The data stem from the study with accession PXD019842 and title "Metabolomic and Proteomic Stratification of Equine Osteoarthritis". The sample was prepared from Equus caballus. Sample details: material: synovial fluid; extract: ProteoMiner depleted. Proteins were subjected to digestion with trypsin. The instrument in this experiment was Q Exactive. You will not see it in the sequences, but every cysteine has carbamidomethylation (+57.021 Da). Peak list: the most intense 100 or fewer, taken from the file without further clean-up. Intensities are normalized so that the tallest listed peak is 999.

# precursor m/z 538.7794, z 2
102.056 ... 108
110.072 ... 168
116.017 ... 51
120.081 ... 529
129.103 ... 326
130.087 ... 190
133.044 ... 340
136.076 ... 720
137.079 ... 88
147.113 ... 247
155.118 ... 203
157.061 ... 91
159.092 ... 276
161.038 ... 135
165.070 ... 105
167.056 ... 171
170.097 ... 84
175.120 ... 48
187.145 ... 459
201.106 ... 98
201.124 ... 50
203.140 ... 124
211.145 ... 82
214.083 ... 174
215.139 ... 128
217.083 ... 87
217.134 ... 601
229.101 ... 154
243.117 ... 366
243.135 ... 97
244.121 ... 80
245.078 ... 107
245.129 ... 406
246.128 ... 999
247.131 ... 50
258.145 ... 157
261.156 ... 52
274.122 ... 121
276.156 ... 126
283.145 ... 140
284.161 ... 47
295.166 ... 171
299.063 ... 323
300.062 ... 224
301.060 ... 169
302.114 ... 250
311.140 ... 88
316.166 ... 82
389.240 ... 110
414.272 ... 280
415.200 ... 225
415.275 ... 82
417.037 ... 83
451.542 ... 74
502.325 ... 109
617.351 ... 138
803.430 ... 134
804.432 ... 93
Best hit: CLWDLLEK
Posterior probability: 99%
Mods: only the fixed ones | Precursor error: +6.5 ppm | Precursor neutral mass: 1075.544 Da | Order not fixed by the main ion series: C1-L2
Ions assigned:
102.056,imm(E)
129.103,y1-18
130.087,y1-17
133.044,a1
147.113,y1
159.092,imm(W)
246.128,a2
247.131,a2 iso1
258.145,y2-18
274.122,b2
276.156,y2
389.240,y3
415.200,internal LWD
502.325,y4
617.351,y5
803.430,y6
804.432,y6 iso1